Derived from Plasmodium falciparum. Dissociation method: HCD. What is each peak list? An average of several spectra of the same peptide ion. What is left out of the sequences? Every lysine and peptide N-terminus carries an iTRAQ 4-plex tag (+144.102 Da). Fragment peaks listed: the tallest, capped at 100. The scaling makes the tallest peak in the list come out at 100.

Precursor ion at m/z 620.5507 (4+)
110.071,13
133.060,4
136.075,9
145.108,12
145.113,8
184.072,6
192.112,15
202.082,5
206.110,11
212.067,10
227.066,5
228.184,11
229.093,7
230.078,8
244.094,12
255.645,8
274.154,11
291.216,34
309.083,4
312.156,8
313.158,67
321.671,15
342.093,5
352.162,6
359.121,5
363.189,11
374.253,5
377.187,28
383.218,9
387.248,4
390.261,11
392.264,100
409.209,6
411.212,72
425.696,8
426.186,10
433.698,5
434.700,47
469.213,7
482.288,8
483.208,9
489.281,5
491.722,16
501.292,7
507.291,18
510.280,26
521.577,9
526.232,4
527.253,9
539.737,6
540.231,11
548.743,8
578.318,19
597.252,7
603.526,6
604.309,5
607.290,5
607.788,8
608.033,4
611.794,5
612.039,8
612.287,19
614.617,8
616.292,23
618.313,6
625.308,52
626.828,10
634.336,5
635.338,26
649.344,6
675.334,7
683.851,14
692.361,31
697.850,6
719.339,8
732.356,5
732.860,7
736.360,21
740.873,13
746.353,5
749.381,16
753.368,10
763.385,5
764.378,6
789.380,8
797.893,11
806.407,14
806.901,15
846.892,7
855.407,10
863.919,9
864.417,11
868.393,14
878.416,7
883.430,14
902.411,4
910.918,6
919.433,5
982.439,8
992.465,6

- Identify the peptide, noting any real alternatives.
  1. EHVDQDNNNNKFDNDTK, probability 99%

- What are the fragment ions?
  110.071 = immonium H; 145.108 = whole tag; 202.082 = DN-CO internal; 206.110 = b2++; 229.093 = NN internal; 230.078 = DN internal; 244.094 = DQ internal; 255.645 = b3++; 274.154 = b1+; 291.216 = y1+; 313.158 = b4++; 352.162 = HVD internal; 359.121 = DQD internal; 374.253 = y2-H2O+; 377.187 = b5++; 383.218 = a2+; 387.248 = NK internal; 392.264 = y2+; 411.212 = b2+; 425.696 = b6-H2O++; 426.186 = b6-NH3++; 434.700 = b6++; 482.288 = a3+; 483.208 = b7-NH3++; 489.281 = y3-H2O+; 491.722 = b7++; 501.292 = NNK internal; 507.291 = y3+; 510.280 = b3+; 539.737 = b8-H2O++; 540.231 = b8-NH3++; 548.743 = b8++; 578.318 = y7++; 597.252 = b9-NH3++; 604.309 = y4-NH3+; 616.292 = parent-NH3++++; 625.308 = b4+; 626.828 = y8-NH3++; 635.338 = y8++; 649.344 = NKFD internal; 683.851 = y9-NH3++; 692.361 = y9++; 719.339 = y5-NH3+; 736.360 = y5+; 740.873 = y10-NH3++; 749.381 = y10++; 753.368 = b5+; 797.893 = y11-NH3++; 806.407 = y11++; 806.901 = y11++ isotope; 855.407 = y12-NH3++; 863.919 = y12++; 864.417 = y12++ isotope; 868.393 = b6+; 883.430 = y6+; 919.433 = y13-NH3++; 982.439 = b7+

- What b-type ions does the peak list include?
  b1, b2, b3, b4, b5, b6, b7 and b8.

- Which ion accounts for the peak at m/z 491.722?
  Assignment for m/z 491.722: b7++, i.e. the first 7 residues (EHVDQDN), charge 2+.